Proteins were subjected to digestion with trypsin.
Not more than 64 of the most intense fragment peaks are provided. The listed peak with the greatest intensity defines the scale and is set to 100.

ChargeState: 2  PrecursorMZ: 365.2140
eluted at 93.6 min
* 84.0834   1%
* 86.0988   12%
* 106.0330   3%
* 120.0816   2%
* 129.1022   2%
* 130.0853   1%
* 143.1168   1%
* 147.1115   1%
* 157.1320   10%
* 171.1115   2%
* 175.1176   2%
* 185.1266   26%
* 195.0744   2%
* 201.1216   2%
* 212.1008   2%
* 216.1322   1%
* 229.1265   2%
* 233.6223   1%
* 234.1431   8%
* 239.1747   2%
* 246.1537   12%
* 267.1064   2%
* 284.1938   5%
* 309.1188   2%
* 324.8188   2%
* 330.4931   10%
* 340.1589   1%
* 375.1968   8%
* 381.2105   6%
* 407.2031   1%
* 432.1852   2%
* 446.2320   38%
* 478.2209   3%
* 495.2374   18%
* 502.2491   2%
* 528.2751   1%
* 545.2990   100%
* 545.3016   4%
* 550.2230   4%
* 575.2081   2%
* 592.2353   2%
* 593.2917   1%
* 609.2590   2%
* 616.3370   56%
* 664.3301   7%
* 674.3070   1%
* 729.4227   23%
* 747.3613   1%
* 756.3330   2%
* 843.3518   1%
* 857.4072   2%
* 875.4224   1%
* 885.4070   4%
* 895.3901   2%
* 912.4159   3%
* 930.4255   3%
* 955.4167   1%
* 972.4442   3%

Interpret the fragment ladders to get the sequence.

The uncharged mass of the precursor at m/z 365.2140 (2+) is 728.413 Da.

y ladder, starting at 19.018 for water plus a proton, read from the C-terminus:
y1 175.1176: +156.0998 = R
y2 246.1537: +71.0361 = A
y3 375.1968: +129.0431 = E
y4 446.2320: +71.0352 = A
y5 545.3016: +99.0696 = V
y6 616.3370: +71.0354 = A
Subtracting the last y ion from MH+: 113.08 = L/I

b-ion ladder, read starting at the N-terminus, from a single proton (1.007):
b2 185.1266: +184.1193 = a gap, perhaps A + L/I
b3 284.1938: +99.0672 = V

The peptide assignment is IAVAEAR, for which the calculated mass is 728.418 Da. Caveat: nothing in these steps tells L from I.

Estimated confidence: 99%
Explained peaks:
  143.1168 internal-AV-CO
  157.1320 a2
  171.1115 internal-AV
  175.1176 y1
  185.1266 b2
  229.1265 y2-NH3
  246.1537 y2
  284.1938 b3
  375.1968 y3
  446.2320 y4
  528.2751 y5-NH3
  545.3016 y5
  616.3370 y6
  729.4227 prec